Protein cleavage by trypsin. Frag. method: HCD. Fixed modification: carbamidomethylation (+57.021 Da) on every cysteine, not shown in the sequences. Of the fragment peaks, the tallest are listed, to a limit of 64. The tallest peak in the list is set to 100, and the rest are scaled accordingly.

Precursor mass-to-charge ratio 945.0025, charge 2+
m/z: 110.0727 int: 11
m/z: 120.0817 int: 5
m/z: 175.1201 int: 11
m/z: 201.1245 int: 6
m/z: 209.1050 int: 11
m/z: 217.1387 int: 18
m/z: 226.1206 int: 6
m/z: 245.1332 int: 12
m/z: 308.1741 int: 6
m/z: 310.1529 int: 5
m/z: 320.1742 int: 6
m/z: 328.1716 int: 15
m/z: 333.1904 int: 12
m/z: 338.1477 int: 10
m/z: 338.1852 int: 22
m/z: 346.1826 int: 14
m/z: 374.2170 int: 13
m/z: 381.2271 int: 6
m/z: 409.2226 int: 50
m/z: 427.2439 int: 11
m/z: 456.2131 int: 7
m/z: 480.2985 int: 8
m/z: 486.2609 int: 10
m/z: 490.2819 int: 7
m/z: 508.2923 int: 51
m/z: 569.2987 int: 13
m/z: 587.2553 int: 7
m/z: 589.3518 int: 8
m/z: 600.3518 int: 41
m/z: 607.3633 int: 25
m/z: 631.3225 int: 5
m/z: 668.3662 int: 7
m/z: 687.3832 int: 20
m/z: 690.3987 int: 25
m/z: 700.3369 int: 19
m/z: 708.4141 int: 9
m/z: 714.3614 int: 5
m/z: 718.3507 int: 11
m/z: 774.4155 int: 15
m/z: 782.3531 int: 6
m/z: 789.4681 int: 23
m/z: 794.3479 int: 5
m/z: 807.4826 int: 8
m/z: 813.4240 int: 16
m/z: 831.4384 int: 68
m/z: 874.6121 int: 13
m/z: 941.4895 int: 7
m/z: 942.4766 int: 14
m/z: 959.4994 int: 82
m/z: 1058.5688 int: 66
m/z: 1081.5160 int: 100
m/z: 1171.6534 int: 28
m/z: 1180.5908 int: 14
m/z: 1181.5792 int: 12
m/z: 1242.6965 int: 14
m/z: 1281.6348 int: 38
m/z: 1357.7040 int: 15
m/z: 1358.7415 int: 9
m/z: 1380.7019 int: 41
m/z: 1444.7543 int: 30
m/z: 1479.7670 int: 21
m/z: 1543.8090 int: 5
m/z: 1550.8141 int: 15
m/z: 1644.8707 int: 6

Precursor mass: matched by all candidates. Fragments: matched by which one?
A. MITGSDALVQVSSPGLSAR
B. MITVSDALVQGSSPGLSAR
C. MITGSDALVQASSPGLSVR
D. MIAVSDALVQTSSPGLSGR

B
A count of matched b and y ions gives 9 for A, 17 for B, 5 for C and 3 for D.

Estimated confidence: 0.99
Annotation: 175.1201 = y1 | 201.1245 = internal TV | 217.1387 = a2 | 245.1332 = b2 | 328.1716 = b3-H2O | 333.1904 = y3 | 346.1826 = b3 | 427.2439 = b4-H2O | 600.3518 = y6 | 687.3832 = y7 | 700.3369 = b7-H2O | 714.3614 = y15-NH3^2+ | 718.3507 = b7 | 774.4155 = y8 | 813.4240 = b8-H2O | 831.4384 = b8 | 941.4895 = y10-H2O | 942.4766 = y10-NH3 | 959.4994 = y10 | 1058.5688 = b10 | 1171.6534 = y12 | 1242.6965 = y13 | 1357.7040 = y14 | 1444.7543 = y15 | 1543.8090 = y16 | 1644.8707 = y17